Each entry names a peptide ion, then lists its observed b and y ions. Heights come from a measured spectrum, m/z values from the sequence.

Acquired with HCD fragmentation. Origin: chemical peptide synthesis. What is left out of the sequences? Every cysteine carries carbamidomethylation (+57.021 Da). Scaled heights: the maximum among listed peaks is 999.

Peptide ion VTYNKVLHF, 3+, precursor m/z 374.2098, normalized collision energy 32
166.086 999 y(1)
303.145 839 y(2)
379.221 80 y(6)^2+
416.229 220 y(3)
460.753 100 y(7)^2+
511.277 60 y(8)^2+
515.298 160 y(4)
606.325 110 b(5)
643.393 160 y(5)
757.436 250 y(6)

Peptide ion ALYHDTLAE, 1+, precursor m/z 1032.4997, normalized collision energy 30
185.128 70 b(2)
485.251 480 b(4)
600.278 949 b(5)
685.315 470 y(6)
701.325 999 b(6)
814.409 629 b(7)
848.378 210 y(7)
885.446 430 b(8)

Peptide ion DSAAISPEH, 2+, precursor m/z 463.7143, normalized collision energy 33
156.077 909 y(1)
203.066 240 b(2)
274.103 410 b(3)
285.119 160 y(2)
345.140 220 b(4)
382.172 999 y(3)
469.204 779 y(4)
582.288 290 y(5)
653.325 290 y(6)
724.362 120 y(7)

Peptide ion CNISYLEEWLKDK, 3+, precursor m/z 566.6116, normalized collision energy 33
147.113 270 y(1)
262.140 470 y(2)
275.081 999 b(2)
345.203 90 y(5)^2+
388.165 380 b(3)
390.235 619 y(3)
409.724 30 y(6)^2+
475.197 150 b(4)
503.319 579 y(4)
530.787 320 y(8)^2+
612.319 420 y(9)^2+
638.260 140 b(5)
655.835 739 y(10)^2+
689.398 659 y(5)
712.377 310 y(11)^2+
751.344 110 b(6)
769.398 70 y(12)^2+
818.441 709 y(6)
880.387 30 b(7)
947.483 939 y(7)
1009.430 40 b(8)
1060.567 470 y(8)
1223.631 120 y(9)
1310.663 210 y(10)

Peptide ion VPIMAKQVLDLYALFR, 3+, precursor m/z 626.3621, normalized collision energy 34
175.119 170 y(1)
197.128 310 b(2)
310.213 70 b(3)
322.187 130 y(2)
335.190 60 y(5)^2+
384.725 90 b(7)^2+
391.732 40 y(6)^2+
434.260 30 b(8)^2+
435.271 270 y(3)
449.245 20 y(7)^2+
490.802 10 b(9)^2+
505.787 10 y(8)^2+
506.309 779 y(4)
512.290 50 b(5)
548.315 50 b(10)^2+
555.321 50 y(9)^2+
604.857 10 b(11)^2+
640.385 80 b(6)
669.372 999 y(5)
683.398 140 y(11)^2+
718.917 80 y(12)^2+
768.444 180 b(7)
782.456 490 y(6)
784.437 220 y(13)^2+
840.979 100 y(14)^2+
867.512 50 b(8)
889.505 80 y(15)^2+
897.483 779 y(7)
1010.567 420 y(8)
1109.635 270 y(9)
1208.707 10 b(11)
1237.694 210 y(10)
1365.789 40 y(11)
1436.826 40 y(12)

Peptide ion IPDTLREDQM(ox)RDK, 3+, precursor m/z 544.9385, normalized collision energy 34
147.113 40 y(1)
211.144 40 b(2)
347.171 40 y(5)^2+
603.798 27 y(9)^2+
654.322 293 y(10)^2+
693.335 53 y(5)
711.836 519 y(11)^2+
760.362 999 y(12)^2+

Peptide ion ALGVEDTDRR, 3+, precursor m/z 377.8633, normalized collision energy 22
185.128 60 b(2)
274.151 30 y(4)^2+
331.220 30 y(2)
396.186 30 y(6)^2+
445.720 30 y(7)^2+
474.231 999 y(8)^2+
530.773 80 y(9)^2+

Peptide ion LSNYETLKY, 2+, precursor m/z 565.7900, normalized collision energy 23
182.081 426 y(1)
201.123 514 b(2)
310.176 338 y(2)
315.166 118 b(3)
423.260 73 y(3)
465.732 118 y(7)^2+
475.253 103 b(8)^2+
478.230 73 b(4)
509.248 44 y(8)^2+
524.308 191 y(4)
607.272 103 b(5)
653.350 353 y(5)
708.320 118 b(6)
816.414 353 y(6)
821.404 220 b(7)
930.457 999 y(7)
949.499 147 b(8)
1017.489 881 y(8)

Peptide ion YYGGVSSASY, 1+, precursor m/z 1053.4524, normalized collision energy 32
182.081 230 y(1)
269.113 719 y(2)
327.134 849 b(2)
340.150 130 y(3)
384.155 360 b(3)
427.182 100 y(4)
441.177 999 b(4)
514.214 170 y(5)
540.245 390 b(5)
613.283 50 y(6)
627.277 170 b(6)
670.304 70 y(7)
714.309 90 b(7)
727.326 80 y(8)
785.346 90 b(8)
872.378 40 b(9)
890.389 40 y(9)

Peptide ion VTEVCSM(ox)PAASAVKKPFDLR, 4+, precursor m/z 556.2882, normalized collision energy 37
175.119 110 y(1)
201.123 310 b(2)
288.203 999 y(2)
324.179 40 y(5)^2+
330.166 120 b(3)
388.227 20 y(6)^2+
403.230 20 y(3)
429.234 80 b(4)
452.274 20 y(7)^2+
467.273 30 y(13)^3+
501.808 10 y(8)^2+
537.327 30 y(9)^2+
580.843 70 y(10)^2+
589.265 10 b(5)
616.362 180 y(11)^2+
647.351 599 y(5)
651.880 80 y(12)^2+
676.297 30 b(6)
700.406 539 y(13)^2+
773.924 40 y(14)^2+
775.446 250 y(6)
817.440 40 y(15)^2+
823.332 30 b(7)
897.456 40 y(16)^2+
903.541 230 y(7)
1002.609 90 y(8)
1073.647 60 y(9)
1160.679 80 y(10)
1231.716 50 y(11)
1399.806 50 y(13)